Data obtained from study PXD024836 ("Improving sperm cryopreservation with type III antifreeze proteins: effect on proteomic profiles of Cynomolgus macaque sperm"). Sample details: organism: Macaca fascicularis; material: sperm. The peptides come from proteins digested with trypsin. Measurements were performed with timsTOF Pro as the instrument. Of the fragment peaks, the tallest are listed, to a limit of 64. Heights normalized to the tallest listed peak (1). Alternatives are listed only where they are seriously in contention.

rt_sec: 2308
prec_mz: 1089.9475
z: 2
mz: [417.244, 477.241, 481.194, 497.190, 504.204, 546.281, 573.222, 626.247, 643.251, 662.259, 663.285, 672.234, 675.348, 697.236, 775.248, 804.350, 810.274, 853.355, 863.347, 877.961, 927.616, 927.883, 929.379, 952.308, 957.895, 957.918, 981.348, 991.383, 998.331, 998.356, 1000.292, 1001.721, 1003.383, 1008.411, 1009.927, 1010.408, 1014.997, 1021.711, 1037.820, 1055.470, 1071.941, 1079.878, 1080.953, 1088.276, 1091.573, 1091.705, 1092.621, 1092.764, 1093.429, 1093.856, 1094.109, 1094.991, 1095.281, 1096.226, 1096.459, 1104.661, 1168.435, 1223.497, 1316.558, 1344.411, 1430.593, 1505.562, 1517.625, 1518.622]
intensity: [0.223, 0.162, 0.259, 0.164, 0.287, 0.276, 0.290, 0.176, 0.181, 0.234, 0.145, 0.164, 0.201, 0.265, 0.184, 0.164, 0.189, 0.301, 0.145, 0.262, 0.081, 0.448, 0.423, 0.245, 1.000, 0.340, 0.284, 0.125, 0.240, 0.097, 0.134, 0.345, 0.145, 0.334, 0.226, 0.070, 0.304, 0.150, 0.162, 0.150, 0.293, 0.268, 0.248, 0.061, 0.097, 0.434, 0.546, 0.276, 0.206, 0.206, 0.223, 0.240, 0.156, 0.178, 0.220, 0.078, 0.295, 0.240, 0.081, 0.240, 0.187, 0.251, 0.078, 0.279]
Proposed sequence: YTGPGDASNFDSYEEEEIR - 0.99
Modifications: none
Calculated monoisotopic mass: 2177.9025 Da
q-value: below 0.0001
Peak assignments: 417.244: y3, 546.281: y4, 573.222: b6-18, 662.259: b7, 804.350: y6, 863.347: b9, 929.379: y16^2, 957.895: y17^2, 1008.411: y18^2, 1010.408: b10, 1080.953: precursor-18^2, 1316.558: y10, 1430.593: y11, 1517.625: y12